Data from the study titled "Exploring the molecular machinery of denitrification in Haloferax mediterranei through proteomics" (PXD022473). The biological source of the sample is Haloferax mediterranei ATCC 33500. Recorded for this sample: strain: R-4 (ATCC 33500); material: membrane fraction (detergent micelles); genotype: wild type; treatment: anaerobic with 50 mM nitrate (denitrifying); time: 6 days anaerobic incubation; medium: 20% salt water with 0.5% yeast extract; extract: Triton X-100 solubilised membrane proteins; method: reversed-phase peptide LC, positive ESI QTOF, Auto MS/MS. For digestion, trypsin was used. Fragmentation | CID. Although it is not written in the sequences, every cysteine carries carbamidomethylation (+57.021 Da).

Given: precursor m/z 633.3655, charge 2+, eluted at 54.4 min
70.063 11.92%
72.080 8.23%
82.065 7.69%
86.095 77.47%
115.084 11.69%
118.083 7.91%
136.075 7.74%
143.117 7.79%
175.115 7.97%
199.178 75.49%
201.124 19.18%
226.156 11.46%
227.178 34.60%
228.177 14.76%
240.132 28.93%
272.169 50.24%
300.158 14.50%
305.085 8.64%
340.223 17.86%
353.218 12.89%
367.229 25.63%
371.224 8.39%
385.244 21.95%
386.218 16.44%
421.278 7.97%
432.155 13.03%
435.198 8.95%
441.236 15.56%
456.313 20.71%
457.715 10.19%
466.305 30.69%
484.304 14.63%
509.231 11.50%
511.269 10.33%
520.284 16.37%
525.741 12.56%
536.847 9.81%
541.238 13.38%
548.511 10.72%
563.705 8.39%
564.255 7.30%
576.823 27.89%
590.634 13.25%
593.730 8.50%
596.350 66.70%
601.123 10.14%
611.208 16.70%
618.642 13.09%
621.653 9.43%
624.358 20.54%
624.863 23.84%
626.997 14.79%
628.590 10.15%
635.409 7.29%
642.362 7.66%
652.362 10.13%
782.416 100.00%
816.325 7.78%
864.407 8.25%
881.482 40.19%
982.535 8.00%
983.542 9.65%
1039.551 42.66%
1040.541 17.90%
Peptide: LLGTVGEPINPR [firm]
Monoisotopic mass: 1264.7139 Da
Cleavages seen: 8 of 11
From protein: Acetate--CoA ligase (acs, I3R9Q5)
Residues: 389-400
Neutral mass: 1264.716 Da
Ion assignments: y2 +PR = 272.169, y3 +N = 386.218, y5 +PI = 596.350, y7 +GE = 782.416, y8 +V = 881.482, y9 +T = 982.535, y10 +G = 1039.551, y10^2 = 520.284, y11^2 +L = 576.823, b2 +LL = 227.178, b4 +GT = 385.244, b5 +V = 484.304, y10-H2O^2 = 511.269, b4-H2O = 367.229, b5-H2O = 466.305, b7-H2O = 652.362, a2 = 199.178, parent-H2O^2 = 624.358, internal-TV = 201.124, P immonium = 70.063, V immonium = 72.080, L/I immonium = 86.095, parent-H2O^2+i = 624.863, y9+i = 983.542